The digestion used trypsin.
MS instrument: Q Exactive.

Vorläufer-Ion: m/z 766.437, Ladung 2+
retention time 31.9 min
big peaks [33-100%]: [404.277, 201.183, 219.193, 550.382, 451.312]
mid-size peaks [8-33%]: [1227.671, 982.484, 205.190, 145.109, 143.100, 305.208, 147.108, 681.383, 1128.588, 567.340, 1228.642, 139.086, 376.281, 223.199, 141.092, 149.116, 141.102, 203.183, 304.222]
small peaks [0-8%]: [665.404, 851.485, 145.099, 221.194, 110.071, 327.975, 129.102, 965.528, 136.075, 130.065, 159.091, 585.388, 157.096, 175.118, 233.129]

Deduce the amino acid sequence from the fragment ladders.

Given a precursor m/z of 766.437 and a charge of 2+, the neutral mass equals 1530.859 Da.

For the y series, read from the C-terminus and start from water plus a proton (19.018):
y1 451.312: +432.294 = K(+304.21)
y2 550.382: +99.070 = V
y3 665.404: +115.022 = D
y4 851.485: +186.081 = W
y5 965.528: +114.043 = N
y6 1128.588: +163.060 = Y
Step from the final y ion to the whole peptide (MH+): 403.28 = V with the terminal +304.21

b series from the N-terminal end, starting value H+ (1.007):
b1 404.277: +403.270 = V with the terminal +304.21
b2 567.340: +163.063 = Y
b3 681.383: +114.043 = N
b5 982.484: +301.101 = perhaps D + W (order unknown)
Subtracting water and the last b ion from MH+: 531.37 = perhaps K(+304.21) + V (order unknown)

The spectrum matches [+304.2054]-VYNWDVK[+304.2054], whose calculated mass is 1530.866 Da.

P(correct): 99%
Ions assigned: 404.277 (b1) | 550.382 (y2) | 451.312 (y1) | 982.484 (b5) | 305.208 (cleaved tag) | 681.383 (b3) | 1128.588 (y6) | 567.340 (b2) | 376.281 (a1) | 665.404 (y3) | 851.485 (y4) | 965.528 (y5) | 136.075 (immonium Y) | 159.091 (immonium W)